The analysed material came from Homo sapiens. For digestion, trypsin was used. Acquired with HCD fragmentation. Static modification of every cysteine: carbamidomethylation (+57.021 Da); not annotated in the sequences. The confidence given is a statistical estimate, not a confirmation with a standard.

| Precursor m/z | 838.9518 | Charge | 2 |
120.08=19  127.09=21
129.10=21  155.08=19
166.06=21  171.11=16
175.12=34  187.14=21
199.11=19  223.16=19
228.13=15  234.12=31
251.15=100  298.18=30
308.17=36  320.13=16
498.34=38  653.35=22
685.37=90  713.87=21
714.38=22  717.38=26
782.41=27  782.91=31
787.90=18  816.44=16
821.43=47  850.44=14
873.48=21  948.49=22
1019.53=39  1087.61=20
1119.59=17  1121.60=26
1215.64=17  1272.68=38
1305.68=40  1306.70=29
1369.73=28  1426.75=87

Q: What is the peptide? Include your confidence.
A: LHGPPGVASACQLLTR
How sure: confident

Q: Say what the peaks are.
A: 127.09 internal GP-CO; 155.08 internal GP; 171.11 internal VA; 175.12 y1; 223.16 a2; 228.13 internal GVA; 251.15 b2; 308.17 b3; 685.37 y13^2+; 713.87 y14^2+; 714.38 y14^2+ M+1; 782.41 y15^2+; 782.91 y15^2+ M+1; 948.49 y8; 1019.53 y9; 1272.68 y12; 1369.73 y13; 1426.75 y14

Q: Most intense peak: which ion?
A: Identity of m/z 251.15: b2 - the first 2 residues (LH), charge 1+.

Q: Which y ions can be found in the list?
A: y1, y8, y9, y12, y13, y14 and y15.

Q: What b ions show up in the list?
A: b2 and b3.